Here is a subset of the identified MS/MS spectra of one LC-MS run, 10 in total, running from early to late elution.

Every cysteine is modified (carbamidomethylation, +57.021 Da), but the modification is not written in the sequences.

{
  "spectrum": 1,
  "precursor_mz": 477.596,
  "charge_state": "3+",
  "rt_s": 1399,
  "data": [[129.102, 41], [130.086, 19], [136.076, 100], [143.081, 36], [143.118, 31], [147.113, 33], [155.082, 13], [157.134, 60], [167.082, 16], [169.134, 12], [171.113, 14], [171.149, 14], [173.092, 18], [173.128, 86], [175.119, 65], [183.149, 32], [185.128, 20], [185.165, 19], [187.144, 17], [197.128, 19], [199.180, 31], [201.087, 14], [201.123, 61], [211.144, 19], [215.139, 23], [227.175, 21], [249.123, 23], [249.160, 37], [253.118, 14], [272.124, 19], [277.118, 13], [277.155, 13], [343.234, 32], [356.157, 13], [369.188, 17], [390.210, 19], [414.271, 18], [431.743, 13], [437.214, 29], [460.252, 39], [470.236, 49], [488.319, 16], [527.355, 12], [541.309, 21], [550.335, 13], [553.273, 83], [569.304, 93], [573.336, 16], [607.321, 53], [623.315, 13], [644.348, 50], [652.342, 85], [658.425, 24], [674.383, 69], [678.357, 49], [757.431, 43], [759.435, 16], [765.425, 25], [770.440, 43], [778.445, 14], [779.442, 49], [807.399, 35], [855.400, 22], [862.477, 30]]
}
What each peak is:
175.119,y1 +R
390.210,y3 +QS
553.273,y4 +Y
652.342,y5 +V
765.425,y6 +L
862.477,y7 +P
431.743,y7(2+)
369.188,b3 +RPD
470.236,b4 +T
569.304,b5 +V
779.442,b7 +PL
541.309,a5
136.076,imm(Y)
First choice: RPDTVPLVYQSR
Chance of being right: 99%
Explained intensity: 32%
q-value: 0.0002
Order not shown by the fragments: R1-D3, Q10-S11

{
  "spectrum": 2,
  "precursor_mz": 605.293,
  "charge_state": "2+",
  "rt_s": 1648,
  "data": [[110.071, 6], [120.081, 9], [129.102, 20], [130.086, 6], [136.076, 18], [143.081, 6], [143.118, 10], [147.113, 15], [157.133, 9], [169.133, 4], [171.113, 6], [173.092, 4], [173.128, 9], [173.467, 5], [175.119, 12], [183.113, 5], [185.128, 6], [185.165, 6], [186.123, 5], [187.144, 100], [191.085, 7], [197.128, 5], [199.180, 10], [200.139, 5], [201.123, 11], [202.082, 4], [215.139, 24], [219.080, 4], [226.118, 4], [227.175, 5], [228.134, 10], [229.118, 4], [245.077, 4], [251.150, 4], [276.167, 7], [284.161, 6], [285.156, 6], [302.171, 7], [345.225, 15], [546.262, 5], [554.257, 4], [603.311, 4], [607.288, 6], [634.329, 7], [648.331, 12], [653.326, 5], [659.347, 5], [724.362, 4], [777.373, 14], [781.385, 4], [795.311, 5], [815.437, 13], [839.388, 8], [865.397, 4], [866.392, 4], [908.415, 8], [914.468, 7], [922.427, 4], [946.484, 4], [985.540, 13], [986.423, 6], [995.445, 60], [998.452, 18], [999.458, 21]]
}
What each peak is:
175.119,y1 +R
345.225,y3 +GL
648.331,y6 +STD
777.373,y7 +E
908.415,y8 +M
995.445,y9 +S
215.139,b2 +TI
302.171,b3 +S
197.128,b2-18
284.161,b3-18
187.144,a2
143.118,internal-GL-28
171.113,internal-GL
173.128,internal-IS-28
183.113,internal-IS-18
191.085,internal-SM-28
201.123,internal-IS
219.080,internal-SM
First choice: TISMESTDGLR
Chance of being right: 99%
Explained intensity: 49%
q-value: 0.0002
Order not shown by the fragments: T1-I2, S6-D8, G9-L10

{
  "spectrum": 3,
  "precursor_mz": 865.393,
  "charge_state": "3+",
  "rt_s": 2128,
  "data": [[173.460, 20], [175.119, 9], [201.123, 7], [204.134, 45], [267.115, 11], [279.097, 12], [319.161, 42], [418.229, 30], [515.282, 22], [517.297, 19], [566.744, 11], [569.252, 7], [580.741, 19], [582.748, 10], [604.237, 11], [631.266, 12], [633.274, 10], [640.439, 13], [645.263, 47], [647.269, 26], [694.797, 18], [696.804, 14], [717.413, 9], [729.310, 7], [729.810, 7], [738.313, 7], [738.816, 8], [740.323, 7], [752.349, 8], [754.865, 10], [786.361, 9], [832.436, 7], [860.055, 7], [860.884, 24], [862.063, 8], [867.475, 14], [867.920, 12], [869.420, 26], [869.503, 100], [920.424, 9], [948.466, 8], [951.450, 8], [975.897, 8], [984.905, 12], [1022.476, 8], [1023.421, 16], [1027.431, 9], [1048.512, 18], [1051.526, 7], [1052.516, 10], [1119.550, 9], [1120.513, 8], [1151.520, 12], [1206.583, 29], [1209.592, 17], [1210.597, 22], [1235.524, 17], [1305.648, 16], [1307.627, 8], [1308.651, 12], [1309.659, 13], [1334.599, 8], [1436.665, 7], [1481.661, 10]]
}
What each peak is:
204.134,y2 +GK
319.161,y3 +D
418.229,y4 +V
517.297,y5 +V
717.413,y7 +SI
832.436,y8 +D
1048.512,y10 +TD
1119.550,y11 +A
1206.583,y12 +S
1305.648,y13 +V
279.097,b2 +YD
604.237,b5 +STH
1023.421,b9
580.741,b10(2+) +H
645.263,b11(2+) +E
694.797,b12(2+) +V
738.313,b13(2+) +S
729.310,b13-18(2+)
729.810,b13-18(2+) iso1
738.816,b13(2+) iso1
First choice: YDSTHGTFNHEVSATDDSIVVDGK
Chance of being right: 99%
Explained intensity: 38%
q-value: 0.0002
Order not shown by the fragments: Y1-D2, S3-H5, G6-N9, T15-D16, S18-I19, G23-K24

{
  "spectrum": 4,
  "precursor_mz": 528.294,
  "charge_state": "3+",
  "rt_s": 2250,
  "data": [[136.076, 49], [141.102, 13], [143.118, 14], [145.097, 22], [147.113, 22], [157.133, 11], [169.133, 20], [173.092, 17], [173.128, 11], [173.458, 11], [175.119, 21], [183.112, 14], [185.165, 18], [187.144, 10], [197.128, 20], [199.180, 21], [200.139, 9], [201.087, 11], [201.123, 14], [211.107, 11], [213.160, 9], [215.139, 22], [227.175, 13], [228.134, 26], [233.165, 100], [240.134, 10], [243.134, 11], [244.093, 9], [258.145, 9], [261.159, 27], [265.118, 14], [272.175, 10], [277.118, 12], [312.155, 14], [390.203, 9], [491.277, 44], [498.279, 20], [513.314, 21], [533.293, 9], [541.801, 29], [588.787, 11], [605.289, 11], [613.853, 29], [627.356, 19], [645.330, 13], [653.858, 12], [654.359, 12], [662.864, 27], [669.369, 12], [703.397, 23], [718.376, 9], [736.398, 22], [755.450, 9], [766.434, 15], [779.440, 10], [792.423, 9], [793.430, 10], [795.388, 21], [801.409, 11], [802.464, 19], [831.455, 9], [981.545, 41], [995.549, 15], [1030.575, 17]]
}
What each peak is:
147.113,y1 +K
187.144,y3(2+) +LL
1030.575,y9
613.853,y11(2+) +PV
228.134,b2 +QV
669.369,y12-18(2+)
211.107,b2-17
200.139,a2
First choice: QVEPVVTDDLNLLK
Chance of being right: 90%
Explained intensity: 12%
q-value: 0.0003
Order not shown by the fragments: Q1-V2, P4-V5, V6-N11

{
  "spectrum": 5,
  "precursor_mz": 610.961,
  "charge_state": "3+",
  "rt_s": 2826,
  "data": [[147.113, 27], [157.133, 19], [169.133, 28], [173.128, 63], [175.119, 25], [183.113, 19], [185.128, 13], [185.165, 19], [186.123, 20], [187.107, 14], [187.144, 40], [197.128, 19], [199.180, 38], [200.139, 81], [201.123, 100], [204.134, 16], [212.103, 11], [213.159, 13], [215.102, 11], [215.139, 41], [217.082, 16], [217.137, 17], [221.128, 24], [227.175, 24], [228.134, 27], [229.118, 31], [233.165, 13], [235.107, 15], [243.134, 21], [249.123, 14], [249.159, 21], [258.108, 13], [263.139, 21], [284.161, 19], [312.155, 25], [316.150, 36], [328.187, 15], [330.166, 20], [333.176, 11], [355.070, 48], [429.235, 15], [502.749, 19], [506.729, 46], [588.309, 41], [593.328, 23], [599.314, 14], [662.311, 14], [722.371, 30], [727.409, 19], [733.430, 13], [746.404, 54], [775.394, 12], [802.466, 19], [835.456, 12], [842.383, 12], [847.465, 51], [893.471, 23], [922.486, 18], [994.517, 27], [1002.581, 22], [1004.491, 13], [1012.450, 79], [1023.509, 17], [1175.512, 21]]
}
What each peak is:
147.113,y1 +K
204.134,y2 +G
1012.450,y9
506.729,y9(2+)
1175.512,y10 +Y
228.134,b2 +NL
186.123,y2-18
187.107,y2-17
312.155,b3-17
200.139,a2
316.150,internal-TDV
328.187,internal-DVL
330.166,internal-LTD
429.235,internal-LTDV
First choice: NLTDVLYPCDDHIAGK
Chance of being right: 90%
Explained intensity: 27%
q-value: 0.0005
Order not shown by the fragments: N1-L2, T3-L6, P8-A14

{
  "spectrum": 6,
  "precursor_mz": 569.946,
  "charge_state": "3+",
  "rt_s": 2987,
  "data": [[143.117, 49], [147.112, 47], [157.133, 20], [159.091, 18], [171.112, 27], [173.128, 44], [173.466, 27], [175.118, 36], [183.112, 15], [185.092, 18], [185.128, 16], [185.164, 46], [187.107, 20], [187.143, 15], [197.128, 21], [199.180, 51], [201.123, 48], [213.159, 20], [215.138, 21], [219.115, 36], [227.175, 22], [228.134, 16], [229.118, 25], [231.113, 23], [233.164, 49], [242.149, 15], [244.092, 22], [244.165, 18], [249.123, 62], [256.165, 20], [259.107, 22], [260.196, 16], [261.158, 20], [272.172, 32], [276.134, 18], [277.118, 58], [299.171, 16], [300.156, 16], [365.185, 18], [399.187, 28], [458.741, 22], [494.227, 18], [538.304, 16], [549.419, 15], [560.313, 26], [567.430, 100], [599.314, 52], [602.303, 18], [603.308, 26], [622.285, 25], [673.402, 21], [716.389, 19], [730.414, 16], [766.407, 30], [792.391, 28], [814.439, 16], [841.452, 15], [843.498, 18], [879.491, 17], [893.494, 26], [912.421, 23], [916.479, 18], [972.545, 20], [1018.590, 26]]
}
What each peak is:
147.112,y1 +K
365.185,y3 +AM[+15.9949]
494.227,y4 +E
622.285,y5 +Q
792.391,y7 +GL
277.118,b2 +EF
259.107,b2-18
249.123,a2
First choice: EFIPSVDQGLQEAM[+15.9949]K
Chance of being right: 90%
Explained intensity: 16%
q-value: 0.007
Order not shown by the fragments: E1-F2, I3-Q8, G9-L10, A13-M14

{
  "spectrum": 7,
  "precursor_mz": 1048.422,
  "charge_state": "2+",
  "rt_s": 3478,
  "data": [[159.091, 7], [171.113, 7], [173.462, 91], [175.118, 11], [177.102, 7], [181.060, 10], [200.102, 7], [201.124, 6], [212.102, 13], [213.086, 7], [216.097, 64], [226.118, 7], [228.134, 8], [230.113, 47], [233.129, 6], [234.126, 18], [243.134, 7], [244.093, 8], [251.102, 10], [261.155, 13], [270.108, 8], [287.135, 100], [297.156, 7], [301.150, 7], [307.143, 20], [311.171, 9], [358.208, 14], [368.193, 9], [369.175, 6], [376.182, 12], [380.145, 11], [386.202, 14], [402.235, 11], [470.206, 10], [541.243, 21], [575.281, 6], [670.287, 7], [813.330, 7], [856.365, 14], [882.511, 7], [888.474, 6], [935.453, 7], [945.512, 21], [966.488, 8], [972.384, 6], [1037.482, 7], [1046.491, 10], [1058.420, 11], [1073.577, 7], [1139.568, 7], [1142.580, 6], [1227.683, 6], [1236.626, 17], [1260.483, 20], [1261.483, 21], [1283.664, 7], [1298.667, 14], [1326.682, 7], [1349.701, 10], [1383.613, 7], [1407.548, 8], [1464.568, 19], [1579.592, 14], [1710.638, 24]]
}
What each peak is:
307.143,y2 +CK
470.206,y3 +Y
541.243,y4 +A
670.287,y5 +E
856.365,y6 +W
1058.420,y8 +SD
1260.483,y10 +SD
1407.548,y11 +F
1464.568,y12 +G
1579.592,y13 +D
1710.638,y14 +M
216.097,b2 +SQ
287.135,b3 +A
386.202,b4 +V
270.108,b3-17
368.193,b4-18
369.175,b4-17
358.208,a4
171.113,internal-AV
200.102,internal-QA
159.091,imm(W)
1261.483,y10 iso1
First choice: SQAVMDGFSDSDWEAYCK
Chance of being right: 99%
Explained intensity: 46%
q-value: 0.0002
Order not shown by the fragments: S1-Q2, S9-D10, S11-D12, C17-K18

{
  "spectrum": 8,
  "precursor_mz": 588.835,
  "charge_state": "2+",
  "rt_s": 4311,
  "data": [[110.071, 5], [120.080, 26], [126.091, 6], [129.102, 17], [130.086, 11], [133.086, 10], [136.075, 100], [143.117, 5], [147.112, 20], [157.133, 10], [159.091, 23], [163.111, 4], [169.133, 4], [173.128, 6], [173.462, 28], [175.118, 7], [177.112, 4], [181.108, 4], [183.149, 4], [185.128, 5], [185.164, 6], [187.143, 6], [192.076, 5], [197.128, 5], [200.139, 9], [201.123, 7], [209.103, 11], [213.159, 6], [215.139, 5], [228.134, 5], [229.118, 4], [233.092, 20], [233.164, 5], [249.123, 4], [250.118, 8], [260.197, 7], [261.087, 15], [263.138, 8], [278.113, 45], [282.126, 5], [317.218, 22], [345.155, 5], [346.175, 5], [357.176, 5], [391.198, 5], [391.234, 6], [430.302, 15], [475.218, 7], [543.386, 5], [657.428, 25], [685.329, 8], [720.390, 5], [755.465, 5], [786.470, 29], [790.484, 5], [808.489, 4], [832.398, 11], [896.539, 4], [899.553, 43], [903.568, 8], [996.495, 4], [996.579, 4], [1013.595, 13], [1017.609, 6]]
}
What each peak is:
147.112,y1 +K
260.197,y2 +I
317.218,y3 +G
430.302,y4 +L
543.386,y5 +L
657.428,y6 +N
786.470,y7 +E
899.553,y8 +L
1013.595,y9 +N
278.113,b2 +YN
391.198,b3 +L
129.102,y1-18
130.086,y1-17
996.579,y9-17
261.087,b2-17
250.118,a2
200.139,internal-NL-28
228.134,internal-NL
357.176,internal-NLE
136.075,imm(Y)
First choice: YNLENLLGIK
Chance of being right: 99%
Explained intensity: 55%
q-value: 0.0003
Order not shown by the fragments: none

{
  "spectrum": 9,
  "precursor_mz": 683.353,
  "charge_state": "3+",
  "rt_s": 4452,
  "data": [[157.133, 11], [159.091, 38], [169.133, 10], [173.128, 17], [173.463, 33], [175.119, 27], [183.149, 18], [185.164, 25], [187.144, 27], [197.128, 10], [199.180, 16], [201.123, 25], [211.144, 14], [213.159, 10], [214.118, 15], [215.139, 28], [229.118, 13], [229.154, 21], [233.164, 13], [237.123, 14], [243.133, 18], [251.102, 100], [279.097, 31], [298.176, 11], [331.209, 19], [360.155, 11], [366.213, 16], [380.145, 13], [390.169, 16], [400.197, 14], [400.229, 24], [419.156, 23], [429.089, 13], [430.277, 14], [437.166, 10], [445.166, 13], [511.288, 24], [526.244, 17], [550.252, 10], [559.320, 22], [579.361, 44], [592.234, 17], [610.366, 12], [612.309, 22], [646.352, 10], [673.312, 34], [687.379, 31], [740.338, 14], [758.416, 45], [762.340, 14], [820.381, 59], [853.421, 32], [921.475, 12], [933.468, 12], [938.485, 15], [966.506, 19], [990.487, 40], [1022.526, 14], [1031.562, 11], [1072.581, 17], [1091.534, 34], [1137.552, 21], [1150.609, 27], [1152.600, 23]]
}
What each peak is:
175.119,y1 +R
331.209,y3 +GV
430.277,y4 +V
559.320,y5 +E
687.379,y6 +Q
758.416,y7 +A
921.475,y8 +Y
1022.526,y9 +T
1137.552,y10 +D
First choice: GVPSIVNPFDTYAQEVGVR
Chance of being right: 90%
Explained intensity: 15%
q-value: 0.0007
Order not shown by the fragments: G1-F9, G17-V18

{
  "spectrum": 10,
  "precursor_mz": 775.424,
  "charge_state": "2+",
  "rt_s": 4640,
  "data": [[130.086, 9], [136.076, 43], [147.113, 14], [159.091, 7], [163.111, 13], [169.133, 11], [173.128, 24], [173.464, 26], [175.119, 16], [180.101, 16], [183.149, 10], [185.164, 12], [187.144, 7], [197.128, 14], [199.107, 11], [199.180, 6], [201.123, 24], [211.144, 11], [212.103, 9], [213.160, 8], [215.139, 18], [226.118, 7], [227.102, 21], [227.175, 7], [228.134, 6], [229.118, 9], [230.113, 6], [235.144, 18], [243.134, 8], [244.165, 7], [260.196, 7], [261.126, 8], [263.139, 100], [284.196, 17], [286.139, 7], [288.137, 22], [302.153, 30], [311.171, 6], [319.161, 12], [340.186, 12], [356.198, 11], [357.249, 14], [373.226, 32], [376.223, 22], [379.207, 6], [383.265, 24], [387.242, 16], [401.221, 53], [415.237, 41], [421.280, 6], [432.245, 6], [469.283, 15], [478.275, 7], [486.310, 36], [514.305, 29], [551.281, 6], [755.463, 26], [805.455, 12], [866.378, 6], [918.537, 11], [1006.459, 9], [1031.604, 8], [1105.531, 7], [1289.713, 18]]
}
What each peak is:
175.119,y1 +R
379.207,y3 +FG
478.275,y4 +V
805.455,y7 +DVI
918.537,y8 +L
1289.713,y12
261.126,b2 +LM[+15.9949]
197.128,b2-64
First choice: LM[+15.9949]GNSLLDVIVFGR
Chance of being right: 90%
Explained intensity: 9%
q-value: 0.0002
Order not shown by the fragments: L1-M2, G3-L6, D8-I10, F12-G13

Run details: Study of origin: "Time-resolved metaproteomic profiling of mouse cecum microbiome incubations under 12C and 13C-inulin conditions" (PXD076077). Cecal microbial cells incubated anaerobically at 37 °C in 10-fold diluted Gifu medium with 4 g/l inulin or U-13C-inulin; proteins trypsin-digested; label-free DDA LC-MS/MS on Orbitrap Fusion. Digestion was done with trypsin. Setup: Orbitrap Fusion, HCD.